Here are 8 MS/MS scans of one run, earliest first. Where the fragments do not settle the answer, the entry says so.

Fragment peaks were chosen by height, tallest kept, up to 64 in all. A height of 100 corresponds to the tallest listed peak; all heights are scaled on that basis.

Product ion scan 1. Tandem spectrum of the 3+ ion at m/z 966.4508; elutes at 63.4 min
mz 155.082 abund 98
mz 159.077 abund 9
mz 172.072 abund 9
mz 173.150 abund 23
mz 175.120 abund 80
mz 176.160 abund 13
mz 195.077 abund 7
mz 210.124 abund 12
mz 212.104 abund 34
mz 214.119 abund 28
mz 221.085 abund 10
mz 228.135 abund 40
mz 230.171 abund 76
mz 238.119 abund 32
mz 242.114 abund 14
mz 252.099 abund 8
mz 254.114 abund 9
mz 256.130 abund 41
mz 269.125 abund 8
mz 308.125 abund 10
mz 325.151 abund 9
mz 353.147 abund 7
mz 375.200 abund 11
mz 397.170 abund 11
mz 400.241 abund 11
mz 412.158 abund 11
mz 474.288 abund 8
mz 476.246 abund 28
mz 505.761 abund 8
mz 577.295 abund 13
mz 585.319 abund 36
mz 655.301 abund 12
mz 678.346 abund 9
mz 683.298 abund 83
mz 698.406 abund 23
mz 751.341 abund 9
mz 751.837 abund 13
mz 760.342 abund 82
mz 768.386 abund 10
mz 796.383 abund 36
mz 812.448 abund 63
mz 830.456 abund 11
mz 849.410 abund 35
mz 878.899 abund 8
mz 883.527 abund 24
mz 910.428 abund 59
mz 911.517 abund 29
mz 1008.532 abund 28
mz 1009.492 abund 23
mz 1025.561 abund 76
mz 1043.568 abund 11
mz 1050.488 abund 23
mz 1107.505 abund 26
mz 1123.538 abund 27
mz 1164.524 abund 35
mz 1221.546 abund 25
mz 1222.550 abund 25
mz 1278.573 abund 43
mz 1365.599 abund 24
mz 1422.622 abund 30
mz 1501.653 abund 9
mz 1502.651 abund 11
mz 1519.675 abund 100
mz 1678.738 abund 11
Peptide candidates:
1. (+229.16)-S(+79.97)TGQLNVNPGTPGSGGGGGGSGNTTTAER, likely, 80%
2. (+229.16)-ST(+79.97)GQLNVNPGTPGSGGGGGGSGNTTTAER, long shot, 15%
The site of the modification is ambiguous.
Ion assignments (first sequence):
  155.082 int(PG)
  159.077 int(TG)
  172.072 int(GN)
  175.120 y1
  212.104 int(NP)
  214.119 int(NV)
  228.135 int(LN)
  230.171 tag ion
  238.119 int(PGT-18)
  242.114 int(PGS)
  256.130 int(PGT)
  269.125 int(NPG)
  375.200 y3
  397.170 b1
  400.241 b2-98
  476.246 y4
  577.295 y5
  585.319 b4-98
  655.301 a4
  678.346 y6
  683.298 b4
  698.406 b5-98
  751.341 y18-18(2+)
  751.837 y18-17(2+)
  760.342 y18(2+)
  768.386 a5
  796.383 b5
  812.448 b6-98
  849.410 y8
  878.899 y21-18(2+)
  910.428 b6
  911.517 b7-98
  1009.492 b7
  1025.561 b8-98
  1050.488 y11
  1107.505 y12
  1123.538 b8
  1164.524 y13
  1221.546 y14
  1222.550 y14 13C
  1278.573 y15
  1365.599 y16
  1422.622 y17
  1501.653 y18-18
  1502.651 y18-17
  1519.675 y18

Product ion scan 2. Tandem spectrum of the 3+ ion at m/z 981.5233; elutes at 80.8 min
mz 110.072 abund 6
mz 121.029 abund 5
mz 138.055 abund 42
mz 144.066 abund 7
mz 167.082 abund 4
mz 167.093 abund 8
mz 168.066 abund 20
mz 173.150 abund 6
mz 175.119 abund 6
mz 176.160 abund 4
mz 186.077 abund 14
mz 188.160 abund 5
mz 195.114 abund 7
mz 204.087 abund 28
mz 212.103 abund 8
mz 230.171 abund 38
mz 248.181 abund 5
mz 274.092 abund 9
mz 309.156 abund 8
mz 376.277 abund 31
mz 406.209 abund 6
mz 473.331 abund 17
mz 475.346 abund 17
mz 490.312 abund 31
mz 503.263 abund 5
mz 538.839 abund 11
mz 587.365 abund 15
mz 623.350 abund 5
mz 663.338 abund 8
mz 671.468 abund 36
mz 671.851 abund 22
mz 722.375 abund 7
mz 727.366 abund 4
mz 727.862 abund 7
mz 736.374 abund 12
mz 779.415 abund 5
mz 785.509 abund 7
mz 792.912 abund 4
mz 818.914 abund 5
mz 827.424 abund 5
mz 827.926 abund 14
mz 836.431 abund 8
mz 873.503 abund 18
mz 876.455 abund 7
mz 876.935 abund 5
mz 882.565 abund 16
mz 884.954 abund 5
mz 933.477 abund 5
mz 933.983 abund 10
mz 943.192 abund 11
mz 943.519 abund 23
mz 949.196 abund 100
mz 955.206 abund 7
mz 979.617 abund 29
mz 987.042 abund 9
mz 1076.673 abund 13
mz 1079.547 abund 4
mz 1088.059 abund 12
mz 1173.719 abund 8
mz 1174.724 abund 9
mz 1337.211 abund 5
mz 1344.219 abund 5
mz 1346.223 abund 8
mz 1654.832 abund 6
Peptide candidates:
1. (+229.16)-TGIRTDS(+79.97)REDEISPPPPNPVVK(+229.16), very likely, 90%
2. (+229.16)-T(+79.97)GIRTDSREDEISPPPPNPVVK(+229.16), long shot, 5%
The site of the modification is ambiguous.
Ion assignments (first sequence):
  230.171 tag ion
  309.156 int(PPN)
  376.277 y1
  406.209 int(PPPN)
  473.331 a3
  475.346 y2
  490.312 y7(2+)
  503.263 int(PPPPN)
  538.839 y8(2+)
  587.365 y9(2+)
  671.468 y4
  671.851 b10-98(2+)
  736.374 b11-98(2+)
  785.509 y5
  792.912 b12-98(2+)
  836.431 b13-98(2+)
  873.503 b6
  882.565 y6
  884.954 b14-98(2+)
  933.477 b15-98(2+)
  933.983 b15-98(2+) 13C
  943.519 y15-17(2+)
  979.617 y7
  1076.673 y8
  1173.719 y9
  1174.724 y9 13C

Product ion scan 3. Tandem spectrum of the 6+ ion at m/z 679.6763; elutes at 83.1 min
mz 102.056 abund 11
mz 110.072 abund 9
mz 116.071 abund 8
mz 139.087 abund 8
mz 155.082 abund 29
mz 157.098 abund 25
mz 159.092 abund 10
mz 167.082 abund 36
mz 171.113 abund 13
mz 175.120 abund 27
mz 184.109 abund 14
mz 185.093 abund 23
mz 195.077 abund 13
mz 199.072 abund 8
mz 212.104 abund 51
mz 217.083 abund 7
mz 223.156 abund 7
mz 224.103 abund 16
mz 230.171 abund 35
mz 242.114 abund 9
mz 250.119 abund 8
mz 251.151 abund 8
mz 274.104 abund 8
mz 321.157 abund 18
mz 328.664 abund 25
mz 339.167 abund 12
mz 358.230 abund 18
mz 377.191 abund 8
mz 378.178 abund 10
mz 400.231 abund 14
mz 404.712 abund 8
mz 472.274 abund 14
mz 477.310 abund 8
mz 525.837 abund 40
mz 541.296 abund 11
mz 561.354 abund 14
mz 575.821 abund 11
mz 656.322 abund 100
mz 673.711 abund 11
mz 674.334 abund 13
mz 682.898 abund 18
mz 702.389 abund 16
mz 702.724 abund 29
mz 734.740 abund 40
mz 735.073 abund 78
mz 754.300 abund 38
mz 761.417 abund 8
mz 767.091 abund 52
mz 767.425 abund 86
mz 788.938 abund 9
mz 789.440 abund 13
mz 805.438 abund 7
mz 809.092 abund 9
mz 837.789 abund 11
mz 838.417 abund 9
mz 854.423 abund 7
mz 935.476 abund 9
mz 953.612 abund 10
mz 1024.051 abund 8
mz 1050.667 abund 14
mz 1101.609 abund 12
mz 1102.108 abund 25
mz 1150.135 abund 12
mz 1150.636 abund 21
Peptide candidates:
1. (+229.16)-QNS(+79.97)DPTSEGPGPSPNPPSWVRPDNEAPPK(+229.16)VPQR, very likely, 90%
Ion assignments:
  102.056 imm E
  159.092 imm W
  175.120 y1
  212.104 int(GPG)
  224.103 int(GPS-18)
  230.171 tag ion
  242.114 int(GPS)
  274.104 int(SEG)
  339.167 int(PGPS)
  358.230 b1
  400.231 y3
  472.274 b2
  477.310 y6(2+)
  525.837 y7(2+)
  541.296 b3-98
  561.354 y8(2+)
  656.322 b4-98
  682.898 y10(2+)
  702.389 y16(3+)
  702.724 y16(3+) 13C
  734.740 y17(3+)
  735.073 y17(3+) 13C
  754.300 b4
  767.091 y18(3+)
  767.425 y18(3+) 13C
  788.938 y12(2+)
  789.440 y12(2+) 13C
  854.423 b6-98
  953.612 y6
  1050.667 y7
  1101.609 y17(2+)
  1102.108 y17(2+) 13C
  1150.135 y18(2+)
  1150.636 y18(2+) 13C

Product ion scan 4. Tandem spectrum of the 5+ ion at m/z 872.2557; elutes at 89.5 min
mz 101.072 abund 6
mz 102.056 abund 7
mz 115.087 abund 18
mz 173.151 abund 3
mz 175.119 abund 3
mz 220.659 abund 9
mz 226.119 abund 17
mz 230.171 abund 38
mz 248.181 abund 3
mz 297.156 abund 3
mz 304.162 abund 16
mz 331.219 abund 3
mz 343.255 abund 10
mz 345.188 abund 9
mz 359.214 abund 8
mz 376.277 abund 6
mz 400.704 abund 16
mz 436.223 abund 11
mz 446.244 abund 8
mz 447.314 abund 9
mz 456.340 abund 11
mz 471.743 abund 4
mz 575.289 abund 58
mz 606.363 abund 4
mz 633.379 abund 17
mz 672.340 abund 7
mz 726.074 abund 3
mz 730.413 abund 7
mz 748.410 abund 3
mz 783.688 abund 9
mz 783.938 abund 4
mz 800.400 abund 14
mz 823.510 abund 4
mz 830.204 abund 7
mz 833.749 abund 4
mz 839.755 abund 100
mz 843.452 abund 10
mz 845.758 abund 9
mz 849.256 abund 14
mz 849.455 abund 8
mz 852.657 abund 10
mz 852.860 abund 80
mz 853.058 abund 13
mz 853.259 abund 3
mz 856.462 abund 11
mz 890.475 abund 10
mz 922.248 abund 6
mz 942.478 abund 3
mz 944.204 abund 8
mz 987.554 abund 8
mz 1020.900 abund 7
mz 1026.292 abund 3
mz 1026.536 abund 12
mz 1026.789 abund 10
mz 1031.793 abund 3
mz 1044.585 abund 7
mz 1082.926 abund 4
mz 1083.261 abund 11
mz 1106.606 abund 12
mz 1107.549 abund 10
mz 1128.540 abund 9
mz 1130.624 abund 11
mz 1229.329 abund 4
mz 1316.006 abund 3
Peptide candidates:
1. (+229.16)-ESEPQAAADATEVK(+229.16)ES(+79.97)TEEK(+229.16)PK(+229.16)DAADGEAK(+229.16), toss-up, 40%
2. (+229.16)-ESEPQAAADAT(+79.97)EVK(+229.16)ESTEEK(+229.16)PK(+229.16)DAADGEAK(+229.16), long shot, 35%
3. (+229.16)-ESEPQAAADATEVK(+229.16)EST(+79.97)EEK(+229.16)PK(+229.16)DAADGEAK(+229.16), long shot, 25%
The site of the modification is ambiguous.
Ion assignments (first sequence):
  101.072 imm Q
  102.056 imm E
  230.171 tag ion
  297.156 int(PQA)
  331.219 a1
  359.214 b1
  376.277 y1
  446.244 b2
  447.314 y2
  575.289 b3
  606.363 y11(3+)
  633.379 y4
  672.340 b4
  726.074 y14(3+)
  730.413 y10(2+)
  748.410 y5
  800.400 b5
  852.657 precursor-98(5+)
  890.475 y7
  942.478 b7
  1128.540 b9

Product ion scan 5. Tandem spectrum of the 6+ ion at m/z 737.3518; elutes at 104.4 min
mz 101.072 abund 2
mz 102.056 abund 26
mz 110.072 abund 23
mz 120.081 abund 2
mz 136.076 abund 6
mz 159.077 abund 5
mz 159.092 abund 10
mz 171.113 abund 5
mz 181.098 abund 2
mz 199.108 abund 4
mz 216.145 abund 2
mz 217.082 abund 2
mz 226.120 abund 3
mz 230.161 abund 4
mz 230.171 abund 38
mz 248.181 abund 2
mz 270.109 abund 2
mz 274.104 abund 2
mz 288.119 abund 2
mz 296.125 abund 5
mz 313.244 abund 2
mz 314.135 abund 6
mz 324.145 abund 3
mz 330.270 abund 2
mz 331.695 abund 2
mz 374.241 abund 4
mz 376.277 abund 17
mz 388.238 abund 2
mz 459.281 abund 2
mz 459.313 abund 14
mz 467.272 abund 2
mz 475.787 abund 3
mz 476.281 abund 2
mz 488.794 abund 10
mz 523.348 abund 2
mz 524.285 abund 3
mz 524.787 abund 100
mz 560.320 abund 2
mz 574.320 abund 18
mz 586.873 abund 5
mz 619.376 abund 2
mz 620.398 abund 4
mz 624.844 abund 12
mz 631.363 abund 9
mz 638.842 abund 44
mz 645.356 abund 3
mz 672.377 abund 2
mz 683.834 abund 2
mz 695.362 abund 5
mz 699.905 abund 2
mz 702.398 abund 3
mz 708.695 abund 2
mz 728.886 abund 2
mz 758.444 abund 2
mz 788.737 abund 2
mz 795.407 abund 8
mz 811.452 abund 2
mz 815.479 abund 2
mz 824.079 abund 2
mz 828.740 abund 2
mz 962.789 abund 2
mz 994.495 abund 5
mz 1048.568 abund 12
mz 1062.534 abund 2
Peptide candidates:
1. (+229.16)-REFITGDVEPTDAESAWHS(+79.97)ENEEEDK(+229.16)LAGDM(+15.99)K(+229.16), toss-up, 50%
2. (+229.16)-REFITGDVEPTDAES(+79.97)AWHSENEEEDK(+229.16)LAGDM(+15.99)K(+229.16), long shot, 35%
3. (+229.16)-REFITGDVEPT(+79.97)DAESAWHSENEEEDK(+229.16)LAGDM(+15.99)K(+229.16), long shot, 5%
The site of the modification is ambiguous.
Ion assignments (first sequence):
  102.056 imm E
  110.072 imm H
  120.081 imm F
  159.077 int(TG)
  159.092 imm W
  171.113 int(PT-28)
  181.098 int(PT-18)
  199.108 int(PT)
  217.082 int(TD)
  230.171 tag ion
  270.109 int(TDA-18)
  274.104 int(TGD)
  288.119 int(TDA)
  296.125 int(PTD-18)
  314.135 int(PTD)
  324.145 int(WH)
  331.695 b3(2+)
  376.277 y1
  388.238 b4(2+)
  459.313 y2-64
  467.272 b6(2+)
  524.787 b7(2+)
  574.320 b8(2+)
  631.363 y4-64
  638.842 b9(2+)
  645.356 b3-17
  695.362 y4
  702.398 y5-64
  728.886 b11-18(2+)
  758.444 b4-17
  795.407 b12(2+)
  1048.568 b7

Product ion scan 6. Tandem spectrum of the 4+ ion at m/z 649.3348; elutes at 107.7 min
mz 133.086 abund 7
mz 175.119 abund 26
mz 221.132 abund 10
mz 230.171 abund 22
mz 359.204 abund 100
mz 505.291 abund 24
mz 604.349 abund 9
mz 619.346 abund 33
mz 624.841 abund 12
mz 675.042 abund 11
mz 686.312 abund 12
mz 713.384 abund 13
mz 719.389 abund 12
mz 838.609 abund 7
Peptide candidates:
1. (+229.16)-SGK(+229.16)YDLDFK(+229.16)S(+79.97)PDDPSR, very likely, 90%
Ion assignments:
  175.119 y1
  230.171 tag ion
  359.204 y3
  505.291 b5(2+)
  619.346 b7(2+)
  624.841 precursor-98(4+)
  686.312 y6

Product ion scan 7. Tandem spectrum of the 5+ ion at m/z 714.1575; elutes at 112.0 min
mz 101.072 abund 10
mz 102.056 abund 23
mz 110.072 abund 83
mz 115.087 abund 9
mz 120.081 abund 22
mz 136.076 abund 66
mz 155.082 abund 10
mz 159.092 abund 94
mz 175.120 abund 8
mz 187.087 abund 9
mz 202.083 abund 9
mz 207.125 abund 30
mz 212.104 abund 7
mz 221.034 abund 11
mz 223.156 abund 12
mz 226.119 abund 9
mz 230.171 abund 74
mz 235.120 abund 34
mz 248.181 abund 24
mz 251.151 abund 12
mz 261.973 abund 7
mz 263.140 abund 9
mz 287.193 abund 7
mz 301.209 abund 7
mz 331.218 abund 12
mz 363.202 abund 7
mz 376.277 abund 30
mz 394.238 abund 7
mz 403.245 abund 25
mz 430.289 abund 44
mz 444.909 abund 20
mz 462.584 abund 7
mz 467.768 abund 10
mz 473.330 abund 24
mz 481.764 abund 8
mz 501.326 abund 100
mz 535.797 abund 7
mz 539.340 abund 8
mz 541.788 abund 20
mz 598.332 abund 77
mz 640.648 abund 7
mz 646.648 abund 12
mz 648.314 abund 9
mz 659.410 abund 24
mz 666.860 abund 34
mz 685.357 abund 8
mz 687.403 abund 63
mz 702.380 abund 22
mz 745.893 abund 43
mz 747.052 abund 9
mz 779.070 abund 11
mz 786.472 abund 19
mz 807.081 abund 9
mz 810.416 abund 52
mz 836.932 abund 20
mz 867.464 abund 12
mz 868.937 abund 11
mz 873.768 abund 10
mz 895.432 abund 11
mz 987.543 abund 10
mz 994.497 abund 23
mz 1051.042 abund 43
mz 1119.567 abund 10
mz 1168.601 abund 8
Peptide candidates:
1. (+229.16)-TVAWVSNM(+15.99)PHLS(+79.97)ADIESAHIEREEYK(+229.16), near certain, 98%
Ion assignments:
  102.056 imm E
  110.072 imm H
  136.076 imm Y
  159.092 imm W
  202.083 int(SN)
  207.125 int(PH-28)
  223.156 int(HL-28)
  230.171 tag ion
  235.120 int(PH)
  251.151 int(HL)
  331.218 b1
  376.277 y1
  430.289 b2
  444.909 y8(3+)
  473.330 a3
  501.326 b3
  539.340 y2
  541.788 y6(2+)
  598.332 y7(2+)
  659.410 a4
  666.860 y8(2+)
  687.403 b4
  702.380 y9(2+)
  745.893 y10(2+)
  786.472 b5
  810.416 y11(2+)
  868.937 b14-98(2+)
  987.543 b7
  994.497 y15-98(2+)
  1051.042 y16-98(2+)
  1119.567 y17-98(2+)

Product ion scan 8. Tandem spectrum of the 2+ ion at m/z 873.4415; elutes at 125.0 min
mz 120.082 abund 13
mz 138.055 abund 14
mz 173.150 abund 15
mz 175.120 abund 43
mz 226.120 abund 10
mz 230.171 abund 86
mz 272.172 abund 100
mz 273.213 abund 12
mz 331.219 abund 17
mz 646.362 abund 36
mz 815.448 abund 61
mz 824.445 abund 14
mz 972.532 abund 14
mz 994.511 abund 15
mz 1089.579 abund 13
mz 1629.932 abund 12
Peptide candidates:
1. (+229.16)-TLSDFNSLISS(+79.97)PR, likely, 80%
2. (+229.16)-TLSDFNSLIS(+79.97)SPR, long shot, 10%
The site of the modification is ambiguous.
Ion assignments (first sequence):
  120.082 imm F
  175.120 y1
  230.171 tag ion
  272.172 y2
  331.219 b1
  646.362 b4
  824.445 precursor-98(2+)
  994.511 b7
  1089.579 b8-18

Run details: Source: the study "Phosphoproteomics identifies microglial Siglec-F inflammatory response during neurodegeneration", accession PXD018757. In terms of species, the sample is from Mus musculus. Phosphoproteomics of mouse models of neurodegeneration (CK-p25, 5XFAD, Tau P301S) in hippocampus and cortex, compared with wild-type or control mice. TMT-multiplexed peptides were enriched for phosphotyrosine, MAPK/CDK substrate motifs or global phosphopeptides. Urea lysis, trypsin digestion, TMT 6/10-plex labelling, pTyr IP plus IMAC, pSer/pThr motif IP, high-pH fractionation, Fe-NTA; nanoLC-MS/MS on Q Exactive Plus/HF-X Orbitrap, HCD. Recorded for this sample: method: TMT labelled, phosphopeptide enrichment, LC-MS/MS. Digestion protease: trypsin. Dissociation method: HCD.